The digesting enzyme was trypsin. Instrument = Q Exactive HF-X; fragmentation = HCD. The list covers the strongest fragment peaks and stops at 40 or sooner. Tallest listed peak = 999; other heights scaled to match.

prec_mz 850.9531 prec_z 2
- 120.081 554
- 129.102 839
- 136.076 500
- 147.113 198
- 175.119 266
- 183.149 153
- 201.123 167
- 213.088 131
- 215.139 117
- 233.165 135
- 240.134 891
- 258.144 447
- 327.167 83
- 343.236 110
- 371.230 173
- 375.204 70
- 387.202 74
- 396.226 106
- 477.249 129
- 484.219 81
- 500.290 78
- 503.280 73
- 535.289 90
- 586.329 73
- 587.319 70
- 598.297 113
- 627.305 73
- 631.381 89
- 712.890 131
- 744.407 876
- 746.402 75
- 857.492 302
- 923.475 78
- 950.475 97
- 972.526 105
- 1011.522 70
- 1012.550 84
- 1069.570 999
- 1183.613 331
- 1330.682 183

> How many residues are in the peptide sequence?
Length: 16 residues.

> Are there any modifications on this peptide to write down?
None.

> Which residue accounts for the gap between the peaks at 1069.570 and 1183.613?
Peak-to-peak difference 114.043; matches asparagine (N), residue mass 114.043.

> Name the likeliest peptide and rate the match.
{"GTVLFNPDLPGLQCVK": "high, 99%"}

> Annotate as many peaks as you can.
* 120.081 = immonium F
* 129.102 = y1-H2O
* 147.113 = y1
* 201.123 = internal-TV
* 213.088 = internal-PD
* 240.134 = b3-H2O
* 258.144 = b3
* 343.236 = a4
* 371.230 = b4
* 375.204 = internal-LFN
* 396.226 = internal-PGLQ
* 477.249 = y4
* 500.290 = b5-H2O
* 535.289 = y10++
* 598.297 = internal-PGLQCV
* 744.407 = y7
* 857.492 = y8
* 972.526 = y9
* 1069.570 = y10
* 1183.613 = y11
* 1330.682 = y12

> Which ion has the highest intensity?
m/z 1069.570, ion y10, the last 10 residues (PDLPGLQCVK), charge 1+.

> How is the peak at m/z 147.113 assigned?
The annotation at m/z 147.113 is y1, which stands for the last residue (K), charge 1+.

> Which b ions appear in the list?
b3 and b4.